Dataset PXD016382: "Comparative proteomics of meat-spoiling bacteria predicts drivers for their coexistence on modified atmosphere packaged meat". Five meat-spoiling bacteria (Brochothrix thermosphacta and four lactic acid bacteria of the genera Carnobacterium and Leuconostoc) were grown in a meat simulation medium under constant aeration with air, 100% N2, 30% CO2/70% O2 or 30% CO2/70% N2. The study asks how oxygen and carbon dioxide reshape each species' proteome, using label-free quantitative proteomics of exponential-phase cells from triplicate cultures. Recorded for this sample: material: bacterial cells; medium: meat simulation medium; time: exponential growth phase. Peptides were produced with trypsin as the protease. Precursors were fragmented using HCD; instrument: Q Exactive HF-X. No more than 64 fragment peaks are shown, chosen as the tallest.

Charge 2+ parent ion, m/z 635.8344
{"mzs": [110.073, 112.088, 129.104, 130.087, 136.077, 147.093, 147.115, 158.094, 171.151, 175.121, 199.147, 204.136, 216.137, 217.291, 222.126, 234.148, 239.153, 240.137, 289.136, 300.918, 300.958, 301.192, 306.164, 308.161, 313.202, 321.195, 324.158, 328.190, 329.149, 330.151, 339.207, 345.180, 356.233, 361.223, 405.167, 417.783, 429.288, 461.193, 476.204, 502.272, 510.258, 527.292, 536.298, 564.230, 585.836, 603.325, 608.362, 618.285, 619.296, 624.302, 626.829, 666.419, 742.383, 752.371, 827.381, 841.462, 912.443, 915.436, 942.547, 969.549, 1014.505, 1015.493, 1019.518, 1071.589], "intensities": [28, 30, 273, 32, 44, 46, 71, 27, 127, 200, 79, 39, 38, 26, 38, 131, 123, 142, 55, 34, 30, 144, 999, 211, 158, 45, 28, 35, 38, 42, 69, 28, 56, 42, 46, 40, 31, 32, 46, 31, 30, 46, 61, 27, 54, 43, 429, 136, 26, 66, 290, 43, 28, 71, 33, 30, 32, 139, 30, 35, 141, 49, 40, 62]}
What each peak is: y1-H2O = 129.10 | y1-NH3 = 130.09 | immonium Y = 136.08 | y1 = 147.12 | y2-H2O = 216.14 | y2 = 234.15 | b2-H2O = 239.15 | b2-NH3 = 240.14 | b3-NH3 = 339.21 | y3-H2O = 345.18 | b3 = 356.23 | b4-NH3 = 502.27 | y4 = 510.26 | y5 = 624.30 | parent-H2O++ = 626.83 | y6 = 752.37 | y7 = 915.44 | y8 = 1014.51 | b8-H2O = 1019.52
Candidate: QKVYQNFESK - 99%
Calculated monoisotopic mass: 1269.6354 Da
Error: +14.9 ppm
Intensity explained: 32%
Cleavages seen: 7 of 9
Species: Carnobacterium maltaromaticum
Residues whose order the peaks leave open: Q1-K2, F7-E8
Another precursor seems to contribute: VVEFQHVKPGK (2+, m/z 634.37): b2 = 199.15 | y2 = 204.14 | y3 = 301.19 | b3 = 328.19 | y4 = 429.29 | b5 = 603.33